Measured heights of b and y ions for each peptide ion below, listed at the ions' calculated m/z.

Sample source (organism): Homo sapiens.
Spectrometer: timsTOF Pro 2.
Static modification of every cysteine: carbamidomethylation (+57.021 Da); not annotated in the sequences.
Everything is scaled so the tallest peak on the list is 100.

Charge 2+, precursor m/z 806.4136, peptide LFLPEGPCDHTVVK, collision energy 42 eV
261.160=69% <b2>
374.244=66% <b3>
446.297=53% <y4>
583.356=80% <y5>
657.361=61% <b6>
698.383=63% <y6>
955.467=43% <y8>
1012.488=68% <y9>
1141.531=100% <y10>
1238.583=56% <y11>
1267.578=40% <b11>
1351.667=27% <y12>

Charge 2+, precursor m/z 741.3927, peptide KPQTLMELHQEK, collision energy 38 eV
455.261=100% <b4>
541.273=93% <y4>
568.345=59% <b5>
654.357=45% <y5>
699.386=60% <b6>
783.400=47% <y6>
828.428=27% <b7>
914.440=28% <y7>
941.512=78% <b8>
1027.524=40% <y8>
1078.571=97% <b9>
1256.630=69% <y10>
1335.673=62% <b11>
1353.683=22% <y11>

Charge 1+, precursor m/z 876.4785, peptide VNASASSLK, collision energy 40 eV
347.229=95% <y3>
434.261=64% <y4>
443.225=100% <b5>
505.298=62% <y5>
592.330=57% <y6>
663.367=41% <y7>
730.373=58% <b8>
777.410=46% <y8>

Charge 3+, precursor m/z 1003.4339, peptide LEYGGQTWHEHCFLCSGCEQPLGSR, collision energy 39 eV
262.151=37% <y2>
463.219=26% <b4>
520.240=29% <b5>
657.368=11% <y6>
669.797=43% <b11++>
749.812=58% <b12++>
755.842=29% <y13++>
786.410=14% <y7>
879.888=22% <b14++>
946.441=15% <y8>
968.909=7% <y16++>
1003.420=100% <b16++>
1003.463=6% <y9>
1031.930=21% <b17++>
1037.438=32% <y17++>
1090.495=30% <y10>
1181.001=12% <y19++>
1240.496=24% <b20++>
1250.525=15% <y11>
1363.609=6% <y12>
1383.584=22% <y23++>
1670.708=17% <y14>

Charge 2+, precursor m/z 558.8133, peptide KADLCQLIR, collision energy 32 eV
315.166=55% <b3>
428.250=42% <b4>
529.346=36% <y4>
588.281=28% <b5>
689.376=52% <y5>
716.340=35% <b6>
802.460=38% <y6>
829.424=27% <b7>
917.487=83% <y7>
988.524=100% <y8>

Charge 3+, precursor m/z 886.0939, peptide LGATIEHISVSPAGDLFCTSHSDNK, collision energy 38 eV
343.198=48% <b4>
456.282=6% <b5>
463.215=45% <y4>
474.696=85% <y8++>
511.287=100% <b10++>
548.230=69% <y9++>
554.803=81% <b11++>
600.274=24% <y5>
687.306=57% <y6>
690.796=64% <y12++>
722.383=72% <b7>
774.841=76% <y14++>
788.353=5% <y7>
835.467=77% <b8>
911.407=63% <y17++>
922.499=44% <b9>
948.384=33% <y8>
967.949=58% <y18++>
1095.452=55% <y9>
1108.600=44% <b11>
1141.050=43% <b22++>
1157.542=40% <y21++>
1208.066=37% <y22++>
1276.690=46% <b13>
1380.585=30% <y12>

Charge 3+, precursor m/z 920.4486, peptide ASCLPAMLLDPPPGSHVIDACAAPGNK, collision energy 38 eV
319.107=9% <b3>
415.230=16% <y4>
432.191=13% <b4>
486.267=18% <y5>
529.244=7% <b5>
558.279=14% <y11++>
600.281=12% <b6>
731.321=14% <b7>
788.372=6% <y8>
795.888=9% <y16++>
844.406=25% <b8>
844.415=100% <y17++>
901.928=17% <y18++>
903.399=9% <y9>
957.490=19% <b9>
958.470=13% <y19++>
1015.012=11% <y20++>
1016.483=9% <y10>
1072.517=10% <b10>
1080.532=7% <y21++>
1116.051=5% <y22++>
1164.577=36% <y23++>
1221.119=14% <y24++>

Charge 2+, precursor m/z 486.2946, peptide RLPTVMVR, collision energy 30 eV
270.192=33% <b2>
274.187=29% <y2>
405.228=44% <y3>
468.293=32% <b4>
504.296=37% <y4>
567.361=49% <b5>
605.344=41% <y5>
698.402=34% <b6>
702.397=100% <y6>
797.470=31% <b7>
815.481=30% <y7>

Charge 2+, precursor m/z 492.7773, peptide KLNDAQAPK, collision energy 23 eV
242.186=14% <b2>
244.166=26% <y2>
315.203=14% <y3>
356.229=16% <b3>
443.261=10% <y4>
471.256=10% <b4>
514.298=45% <y5>
542.293=15% <b5>
629.325=18% <y6>
670.352=25% <b6>
741.389=88% <b7>
743.368=65% <y7>
838.442=9% <b8>
856.452=100% <y8>

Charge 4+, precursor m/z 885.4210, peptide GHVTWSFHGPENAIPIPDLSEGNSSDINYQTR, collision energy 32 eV
404.225=35% <y3>
627.789=58% <y11++>
681.331=59% <y5>
710.823=76% <b13++>
735.826=29% <y13++>
767.365=100% <b14++>
792.368=70% <y14++>
794.416=40% <y6>
872.434=70% <b16++>
898.408=100% <y16++>
909.442=67% <y7>
978.474=25% <b18++>
996.474=67% <y8>
1078.532=53% <b20++>
1083.506=82% <y9>
1143.053=49% <b21++>
1197.549=49% <y10>
1254.571=63% <y11>

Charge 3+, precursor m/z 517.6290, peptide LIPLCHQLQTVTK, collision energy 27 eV
227.175=29% <b2>
347.229=47% <y3>
448.277=26% <y4>
477.772=33% <y8++>
557.787=47% <y9++>
576.335=31% <y5>
614.329=28% <y10++>
662.856=100% <y11++>
689.419=36% <y6>
719.398=27% <y12++>
817.478=31% <y7>
954.537=24% <y8>
1114.567=21% <y9>